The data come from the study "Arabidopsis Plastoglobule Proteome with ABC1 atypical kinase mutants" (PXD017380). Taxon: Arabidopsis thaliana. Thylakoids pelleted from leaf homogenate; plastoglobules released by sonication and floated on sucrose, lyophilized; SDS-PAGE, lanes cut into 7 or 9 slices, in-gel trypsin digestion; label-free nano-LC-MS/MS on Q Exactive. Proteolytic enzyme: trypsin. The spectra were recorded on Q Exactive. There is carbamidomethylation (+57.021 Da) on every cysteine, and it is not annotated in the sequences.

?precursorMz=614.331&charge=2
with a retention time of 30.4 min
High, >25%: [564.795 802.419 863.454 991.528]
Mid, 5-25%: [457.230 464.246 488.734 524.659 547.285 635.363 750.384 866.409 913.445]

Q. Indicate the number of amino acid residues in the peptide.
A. 10 amino acid residues.

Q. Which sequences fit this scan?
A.
1. VHQLDFALER	confident

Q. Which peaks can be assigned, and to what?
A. 564.80: y9(2+) | 635.36: y5 | 750.38: y6 | 863.45: y7 | 991.53: y8

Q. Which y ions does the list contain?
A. y5, y6, y7, y8 and y9.

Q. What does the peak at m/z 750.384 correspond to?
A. The identity of the m/z 750.384 peak is y6: the last 6 residues (DFALER), charge 1+.

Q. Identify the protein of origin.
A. F13K23.5 protein (F13K23.5, Q9LPW9), residues 635 to 644; the same sequence is also encoded elsewhere (other genes: 4).

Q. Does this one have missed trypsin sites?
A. No.